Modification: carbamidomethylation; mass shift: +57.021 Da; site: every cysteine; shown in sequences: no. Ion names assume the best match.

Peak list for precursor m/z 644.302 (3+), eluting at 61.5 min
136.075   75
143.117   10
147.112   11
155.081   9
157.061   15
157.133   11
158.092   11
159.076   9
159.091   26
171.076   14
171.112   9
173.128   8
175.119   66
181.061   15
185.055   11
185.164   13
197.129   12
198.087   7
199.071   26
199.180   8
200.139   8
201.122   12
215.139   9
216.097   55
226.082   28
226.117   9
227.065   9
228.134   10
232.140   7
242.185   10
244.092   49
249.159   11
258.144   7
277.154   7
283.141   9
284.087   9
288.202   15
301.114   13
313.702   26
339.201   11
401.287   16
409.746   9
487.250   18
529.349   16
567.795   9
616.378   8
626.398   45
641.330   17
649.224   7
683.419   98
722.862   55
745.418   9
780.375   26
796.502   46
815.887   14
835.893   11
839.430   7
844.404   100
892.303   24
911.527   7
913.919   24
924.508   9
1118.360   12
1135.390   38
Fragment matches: y15 2+ (844.404); y6 (683.419); imm Y (136.075); y1 (175.119); a2 (216.097); y12 2+ (722.862); b2 (244.092); y7 (796.502); y5 (626.398); b10 (1135.390); b2-H2O (226.082); y13 2+ (780.375); y5 2+ (313.702); y11 2+ (641.330); y4 (529.349); y3 (401.287); y2 (288.202); y14 2+ (815.887); b3 (301.114); b10-NH3 (1118.360); y15-NH3 2+ (835.893); int. PQI (339.201); y1-NH3 (158.092); int. IG-CO (143.117); y10 2+ (567.795); int. PQ (226.117); int. GP (155.081); int. GPQ (283.141); b2-NH3 (227.065); b3-NH3 (284.087); int. IG (171.112)
Match: NEGADYFNSDIGPQILR plus a sodium ion in place of a proton (+21.982 Da), site not determined [0.90]
Species: Phaeodactylum tricornutum | Neutral mass: 1929.884 Da

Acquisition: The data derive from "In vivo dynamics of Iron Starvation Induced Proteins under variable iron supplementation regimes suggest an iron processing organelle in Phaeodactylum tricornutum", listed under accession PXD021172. Organism of origin: Phaeodactylum tricornutum. Recorded for this sample: material: cells. Protein digestion was performed with trypsin. Instrument used: Q Exactive Plus.